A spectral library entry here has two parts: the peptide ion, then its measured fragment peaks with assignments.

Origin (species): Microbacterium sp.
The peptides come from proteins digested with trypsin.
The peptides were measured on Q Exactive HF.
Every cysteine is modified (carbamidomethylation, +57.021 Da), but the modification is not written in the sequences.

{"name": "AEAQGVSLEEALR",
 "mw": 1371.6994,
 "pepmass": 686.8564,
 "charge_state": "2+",
 "peaks": [[101.072, 10, "imm(Q)"], [102.056, 3, "imm(E)"], [107.499, 3], [110.071, 3], [112.088, 6, "imm(R-NH3)"], [115.087, 3], [120.081, 4], [129.066, 3], [129.103, 18], [155.081, 3], [157.110, 3, "y(1)-H2O"], [158.093, 5, "y(1)-NH3"], [173.092, 15, "a(2)"], [175.119, 33, "y(1)"], [183.076, 4, "b(2)-H2O"], [200.103, 6, "AQ internal"], [200.139, 6], [201.088, 33, "b(2)"], [240.133, 3], [246.156, 3], [257.123, 4, "AQG internal"], [258.109, 4], [272.125, 9, "b(3)"], [288.203, 100, "y(2)"], [359.240, 4, "y(3)"], [399.239, 4], [400.183, 3, "b(4)"], [403.230, 5], [488.285, 5, "y(4)"], [617.330, 10, "y(5)"], [730.408, 5, "y(6)"], [817.439, 44, "y(7)"], [888.447, 11], [916.521, 5, "y(8)"], [970.539, 14], [973.532, 43, "y(9)"], [1016.530, 4], [1068.541, 4], [1084.573, 19, "y(10)-NH3"], [1085.566, 56], [1172.623, 9, "y(11)"]]}
Match confidence: 99%